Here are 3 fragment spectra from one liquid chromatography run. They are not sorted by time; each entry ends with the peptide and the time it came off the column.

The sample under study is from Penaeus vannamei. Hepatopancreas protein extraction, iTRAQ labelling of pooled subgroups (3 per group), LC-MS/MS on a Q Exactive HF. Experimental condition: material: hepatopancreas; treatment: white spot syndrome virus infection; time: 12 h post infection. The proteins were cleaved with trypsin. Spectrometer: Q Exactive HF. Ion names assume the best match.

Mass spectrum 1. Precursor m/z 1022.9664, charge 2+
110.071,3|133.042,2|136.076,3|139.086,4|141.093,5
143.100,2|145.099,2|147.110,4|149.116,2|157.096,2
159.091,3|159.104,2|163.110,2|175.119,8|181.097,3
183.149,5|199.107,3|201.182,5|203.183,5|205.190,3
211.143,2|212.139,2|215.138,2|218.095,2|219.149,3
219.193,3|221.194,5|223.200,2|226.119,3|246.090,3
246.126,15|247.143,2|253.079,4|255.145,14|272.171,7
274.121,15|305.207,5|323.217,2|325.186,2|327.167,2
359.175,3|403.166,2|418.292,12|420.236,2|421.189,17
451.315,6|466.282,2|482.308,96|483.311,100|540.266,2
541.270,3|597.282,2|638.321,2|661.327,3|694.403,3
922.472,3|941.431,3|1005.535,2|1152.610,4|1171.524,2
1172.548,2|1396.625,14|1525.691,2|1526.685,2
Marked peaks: {"y_1": 175.12, "y_4": 597.28, "y_7": 941.43, "y_9": 1171.52, "y_11": 1396.63, "y_12": 1525.69, "b_2": 274.12, "b_3": 421.19, "a_1": 133.04, "a_2": 246.13, "imm Y": 136.08, "imm W": 159.09, "y_12 13C": 1526.69}
ID: C(cam)LFVEPQTEGTWYQMR 99%
Recorded at 49.5 min

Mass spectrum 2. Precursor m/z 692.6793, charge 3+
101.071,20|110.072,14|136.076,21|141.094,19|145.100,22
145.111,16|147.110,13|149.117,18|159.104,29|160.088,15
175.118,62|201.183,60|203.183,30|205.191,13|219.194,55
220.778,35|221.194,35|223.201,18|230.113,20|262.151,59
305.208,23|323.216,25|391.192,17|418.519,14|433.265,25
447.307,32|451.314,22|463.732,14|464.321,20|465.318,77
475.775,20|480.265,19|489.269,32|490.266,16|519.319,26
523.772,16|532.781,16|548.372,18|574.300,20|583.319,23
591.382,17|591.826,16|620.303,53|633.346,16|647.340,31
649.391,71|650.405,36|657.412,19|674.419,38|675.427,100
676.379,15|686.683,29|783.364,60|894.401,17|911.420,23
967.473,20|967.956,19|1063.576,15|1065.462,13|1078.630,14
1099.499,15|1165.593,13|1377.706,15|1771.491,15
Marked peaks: {"y_1": 175.12, "y_2": 262.15, "y_3": 391.19, "y_5": 620.30, "y_6": 783.36, "y_7": 911.42, "y_9": 1099.50, "b_7^2": 489.27, "b_8^2": 532.78, "b_9": 1165.59, "b_9^2": 583.32, "b_10^2": 647.34, "y_7-NH3": 894.40, "b_7-H2O^2": 480.27, "b_8-H2O^2": 523.77, "b_9-H2O^2": 574.30, "precursor-H2O^3": 686.68, "imm Q": 101.07, "imm Y": 136.08}
ID: (itraq8)-RPTSGSSSTQYTQESR 99%
Recorded at 16.2 min

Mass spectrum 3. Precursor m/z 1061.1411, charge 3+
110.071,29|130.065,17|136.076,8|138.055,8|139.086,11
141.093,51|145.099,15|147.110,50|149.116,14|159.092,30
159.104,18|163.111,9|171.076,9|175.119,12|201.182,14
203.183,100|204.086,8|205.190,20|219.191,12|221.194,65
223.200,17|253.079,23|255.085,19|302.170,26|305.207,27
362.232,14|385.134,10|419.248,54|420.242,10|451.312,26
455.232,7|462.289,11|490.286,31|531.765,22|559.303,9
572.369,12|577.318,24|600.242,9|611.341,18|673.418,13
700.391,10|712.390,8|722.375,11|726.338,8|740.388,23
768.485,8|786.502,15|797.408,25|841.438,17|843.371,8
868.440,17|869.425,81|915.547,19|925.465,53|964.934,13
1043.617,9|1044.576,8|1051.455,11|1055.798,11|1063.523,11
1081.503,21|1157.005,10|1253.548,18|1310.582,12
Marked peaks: {"y_1": 451.31, "y_2": 611.34, "y_4": 797.41, "y_5": 868.44, "y_6": 925.47, "y_7^2": 531.77, "y_10^2": 726.34, "y_12^2": 843.37, "y_14^2": 964.93, "y_18^2": 1157.01, "b_1": 419.25, "b_2": 490.29, "b_3": 577.32, "b_4": 740.39, "b_5": 869.43, "b_7": 1081.50, "b_9": 1253.55, "b_10": 1310.58, "b_3-H2O": 559.30, "b_4-H2O": 722.38, "a_2": 462.29, "a_4": 712.39, "internal PDGD": 385.13, "imm H": 110.07, "imm Y": 136.08, "imm W": 159.09}
ID: (itraq8)-NASYEPDGDGWSFTC(cam)QHGAGEC(cam)K(itraq8) 99%
Recorded at 35.7 min